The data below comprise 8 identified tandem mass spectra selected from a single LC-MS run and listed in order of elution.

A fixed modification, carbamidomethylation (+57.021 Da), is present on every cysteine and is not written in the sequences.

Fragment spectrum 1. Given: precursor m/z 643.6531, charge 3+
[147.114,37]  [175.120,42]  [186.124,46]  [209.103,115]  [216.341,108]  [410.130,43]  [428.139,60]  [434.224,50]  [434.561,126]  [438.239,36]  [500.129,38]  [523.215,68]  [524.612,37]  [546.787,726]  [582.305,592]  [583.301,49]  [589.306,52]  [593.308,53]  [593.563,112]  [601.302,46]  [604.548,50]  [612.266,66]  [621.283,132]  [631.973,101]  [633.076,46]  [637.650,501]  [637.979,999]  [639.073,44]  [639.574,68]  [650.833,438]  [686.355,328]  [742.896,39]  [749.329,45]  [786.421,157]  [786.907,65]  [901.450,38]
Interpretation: QGGDSLAHAPGGASHRPTGR
Assignment confidence: probable, 90%
Molecular formula: C78H125N31O27; Bonds covered: 7 of 19; Stretches of unproven order: Q1-D4, P10-G19
Fragment annotation: 175.120 y1, 546.787 y11++, 582.305 y12++, 650.833 y13++, 686.355 y14++, 742.896 y15++, 786.421 y16++, 428.139 b5-NH3, 612.266 b7-NH3, 749.329 b8-NH3, 637.650 p-H2O+++, 637.979 p-NH3+++, 209.103 AH internal

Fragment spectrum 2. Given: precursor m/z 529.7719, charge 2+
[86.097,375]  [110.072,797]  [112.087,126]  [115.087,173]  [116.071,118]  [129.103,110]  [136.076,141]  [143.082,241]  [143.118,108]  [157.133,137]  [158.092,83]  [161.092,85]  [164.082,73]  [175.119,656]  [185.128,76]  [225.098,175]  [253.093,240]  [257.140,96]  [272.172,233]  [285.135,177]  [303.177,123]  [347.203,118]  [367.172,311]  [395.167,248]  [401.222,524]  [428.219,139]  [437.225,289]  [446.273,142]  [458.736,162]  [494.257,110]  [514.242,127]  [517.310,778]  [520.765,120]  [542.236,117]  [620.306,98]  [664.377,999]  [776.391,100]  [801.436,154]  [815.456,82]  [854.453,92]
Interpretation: AADHFAVTAR
Assignment confidence: secure, 99%
Molecular formula: C46H71N15O14; Bonds covered: 8 of 9; Stretches of unproven order: T8-A9
Fragment annotation: 175.119 y1, 347.203 y3, 446.273 y4, 517.310 y5, 664.377 y6, 801.436 y7, 401.222 y7++, 458.736 y8++, 494.257 y9++, 143.082 b2, 395.167 b4, 542.236 b5, 158.092 y1-NH3, 115.087 a2, 367.172 a4, 514.242 a5, 520.765 p-H2O++, 225.098 DH-CO internal, 253.093 DH internal, 257.140 HF-CO internal, 285.135 HF internal, 110.072 immonium H, 112.087 immonium R-NH3

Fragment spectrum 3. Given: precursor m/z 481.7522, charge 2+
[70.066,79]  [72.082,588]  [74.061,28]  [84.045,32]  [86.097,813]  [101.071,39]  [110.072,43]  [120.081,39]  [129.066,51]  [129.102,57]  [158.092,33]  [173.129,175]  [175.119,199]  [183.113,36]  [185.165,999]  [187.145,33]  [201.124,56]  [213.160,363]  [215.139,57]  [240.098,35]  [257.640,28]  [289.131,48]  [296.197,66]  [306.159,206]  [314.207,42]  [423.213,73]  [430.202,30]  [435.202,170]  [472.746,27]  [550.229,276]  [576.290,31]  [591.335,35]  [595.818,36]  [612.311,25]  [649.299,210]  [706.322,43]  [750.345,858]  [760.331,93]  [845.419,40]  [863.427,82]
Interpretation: VLTVDEMR
Assignment confidence: secure, 99%
Molecular formula: C40H71N11O14S; Bonds covered: 7 of 7; Stretches of unproven order: none
Fragment annotation: 175.119 y1, 306.159 y2, 435.202 y3, 550.229 y4, 649.299 y5, 750.345 y6, 863.427 y7, 213.160 b2, 314.207 b3, 158.092 y1-NH3, 289.131 y2-NH3, 845.419 y7-H2O, 423.213 y7-H2O++, 296.197 b3-H2O, 185.165 a2, 472.746 p-H2O++, 173.129 TV-CO internal, 183.113 TV-H2O internal, 187.145 LT-CO internal, 201.124 TV internal, 215.139 LT internal, 72.082 immonium V, 74.061 immonium T, 84.045 immonium E-H2O, 86.097 immonium L/I

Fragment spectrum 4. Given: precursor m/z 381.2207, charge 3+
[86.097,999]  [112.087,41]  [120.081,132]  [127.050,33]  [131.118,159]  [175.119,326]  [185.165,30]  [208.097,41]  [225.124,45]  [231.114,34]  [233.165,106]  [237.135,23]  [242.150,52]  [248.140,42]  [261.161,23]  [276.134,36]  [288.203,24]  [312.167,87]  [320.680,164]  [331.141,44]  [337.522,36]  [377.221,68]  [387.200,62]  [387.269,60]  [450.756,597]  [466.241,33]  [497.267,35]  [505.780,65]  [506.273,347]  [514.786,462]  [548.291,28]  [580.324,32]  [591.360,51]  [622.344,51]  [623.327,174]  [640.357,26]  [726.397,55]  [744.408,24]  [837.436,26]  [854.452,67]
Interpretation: IQFLPRPDR
Assignment confidence: secure, 99%
Molecular formula: C52H84N16O13; Bonds covered: 6 of 8; Stretches of unproven order: P5-R6, P7-D8
Fragment annotation: 175.119 y1, 387.200 y3, 640.357 y5, 320.680 y5++, 377.221 y6++, 450.756 y7++, 514.786 y8++, 242.150 b2, 622.344 y5-H2O, 623.327 y5-NH3, 312.167 y5-NH3++, 505.780 y8-H2O++, 506.273 y8-NH3++, 225.124 b2-NH3, 233.165 FL-CO internal, 248.140 QF-CO internal, 261.161 FL internal, 276.134 QF internal, 466.241 PRPD internal, 86.097 immonium L/I, 112.087 immonium R-NH3, 120.081 immonium F

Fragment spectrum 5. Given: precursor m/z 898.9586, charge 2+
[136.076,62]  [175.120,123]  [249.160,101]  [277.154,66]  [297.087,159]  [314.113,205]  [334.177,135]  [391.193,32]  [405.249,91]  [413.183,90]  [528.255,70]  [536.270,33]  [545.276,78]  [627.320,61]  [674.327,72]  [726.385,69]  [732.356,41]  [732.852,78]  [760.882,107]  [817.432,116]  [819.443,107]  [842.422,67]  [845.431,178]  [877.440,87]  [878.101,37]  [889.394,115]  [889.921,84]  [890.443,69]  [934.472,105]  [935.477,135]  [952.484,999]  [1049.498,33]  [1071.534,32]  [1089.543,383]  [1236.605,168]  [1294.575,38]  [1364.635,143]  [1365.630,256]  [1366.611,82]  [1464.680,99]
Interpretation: LYGVQFHPEVVHSER
Assignment confidence: secure, 99%
Molecular formula: C82H121N23O23; Bonds covered: 11 of 14; Stretches of unproven order: V4-Q5, P8-E9, S13-E14
Fragment annotation: 175.120 y1, 391.193 y3, 528.255 y4, 627.320 y5, 726.385 y6, 952.484 y8, 1089.543 y9, 545.276 y9++, 1236.605 y10, 760.882 y13++, 842.422 y14++, 277.154 b2, 334.177 b3, 845.431 b7, 1071.534 b9, 536.270 b9++, 934.472 y8-H2O, 674.327 y11-NH3++, 249.160 a2, 817.432 a7, 890.443 p-NH3++, 136.076 immonium Y

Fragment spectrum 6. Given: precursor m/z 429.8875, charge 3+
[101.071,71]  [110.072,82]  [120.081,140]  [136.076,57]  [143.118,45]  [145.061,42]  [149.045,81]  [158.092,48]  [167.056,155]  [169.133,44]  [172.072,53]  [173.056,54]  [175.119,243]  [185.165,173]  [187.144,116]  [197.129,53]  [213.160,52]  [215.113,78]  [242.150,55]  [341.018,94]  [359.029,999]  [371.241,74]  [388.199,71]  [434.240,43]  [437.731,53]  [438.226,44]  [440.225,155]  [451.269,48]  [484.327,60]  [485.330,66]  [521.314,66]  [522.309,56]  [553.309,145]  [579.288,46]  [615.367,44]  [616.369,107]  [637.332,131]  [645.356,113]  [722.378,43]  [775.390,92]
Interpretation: DGQLVGFHWTK
Assignment confidence: probable, 90%
Molecular formula: C60H86N16O16; Bonds covered: 4 of 10; Stretches of unproven order: D1-G2, Q3-L4, G6-H8, W9-K11
Fragment annotation: 434.240 y3, 775.390 y6, 388.199 y6++, 437.731 y7++, 173.056 b2, 145.061 a2, 101.071 immonium Q, 110.072 immonium H, 120.081 immonium F

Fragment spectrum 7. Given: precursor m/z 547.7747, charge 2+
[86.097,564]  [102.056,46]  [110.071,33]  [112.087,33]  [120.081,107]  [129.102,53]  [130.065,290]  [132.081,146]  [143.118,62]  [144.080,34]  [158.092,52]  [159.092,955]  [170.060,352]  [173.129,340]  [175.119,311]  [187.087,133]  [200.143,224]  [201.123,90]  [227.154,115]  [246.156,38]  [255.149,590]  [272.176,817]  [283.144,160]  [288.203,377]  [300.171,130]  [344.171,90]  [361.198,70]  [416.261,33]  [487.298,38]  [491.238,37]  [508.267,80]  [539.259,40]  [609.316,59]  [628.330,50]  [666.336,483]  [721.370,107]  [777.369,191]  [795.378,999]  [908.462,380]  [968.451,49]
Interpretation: WLEGTFWR
Assignment confidence: secure, 99%
Molecular formula: C54H71N13O12; Bonds covered: 7 of 7; Stretches of unproven order: none
Fragment annotation: 175.119 y1, 361.198 y2, 508.267 y3, 609.316 y4, 666.336 y5, 795.378 y6, 908.462 y7, 300.171 b2, 158.092 y1-NH3, 344.171 y2-NH3, 491.238 y3-NH3, 777.369 y6-H2O, 272.176 a2, 539.259 p-NH3++, 86.097 immonium L/I, 102.056 immonium E, 112.087 immonium R-NH3, 120.081 immonium F, 159.092 immonium W

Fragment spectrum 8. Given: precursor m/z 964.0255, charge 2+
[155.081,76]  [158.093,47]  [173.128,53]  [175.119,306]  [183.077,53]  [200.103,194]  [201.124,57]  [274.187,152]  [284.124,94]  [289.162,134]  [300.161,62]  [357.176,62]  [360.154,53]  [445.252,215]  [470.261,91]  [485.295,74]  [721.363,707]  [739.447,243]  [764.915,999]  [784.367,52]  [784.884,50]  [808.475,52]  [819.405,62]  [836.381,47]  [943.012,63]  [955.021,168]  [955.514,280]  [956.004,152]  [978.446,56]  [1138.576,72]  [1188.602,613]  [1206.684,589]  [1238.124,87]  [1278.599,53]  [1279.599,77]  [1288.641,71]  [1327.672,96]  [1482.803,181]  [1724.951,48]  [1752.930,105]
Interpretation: LGIDALRPIAADFEQAAR
Assignment confidence: probable, 90%
Molecular formula: C85H139N25O26; Bonds covered: 6 of 17; Stretches of unproven order: L1-D4, L6-R7, P8-D12, F13-E14, Q15-A17
Fragment annotation: 175.119 y1, 445.252 y4, 721.363 y6, 1188.602 y11, 764.915 y14++, 470.261 b5, 739.447 b7, 1206.684 b12, 1482.803 b14, 1752.930 b17, 158.093 y1-NH3, 1327.672 y12-NH3, 955.021 p-H2O++, 955.514 p-NH3++, 200.103 QA internal, 357.176 GIDA internal

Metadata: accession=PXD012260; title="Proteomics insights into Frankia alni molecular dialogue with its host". Sample species: Frankia alni ACN14a. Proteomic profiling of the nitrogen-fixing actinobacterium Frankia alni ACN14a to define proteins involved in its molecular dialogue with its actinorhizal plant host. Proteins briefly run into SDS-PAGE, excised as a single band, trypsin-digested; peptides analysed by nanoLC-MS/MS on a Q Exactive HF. Recorded for this sample: strain: ACN14a. Proteins were proteolysed with trypsin.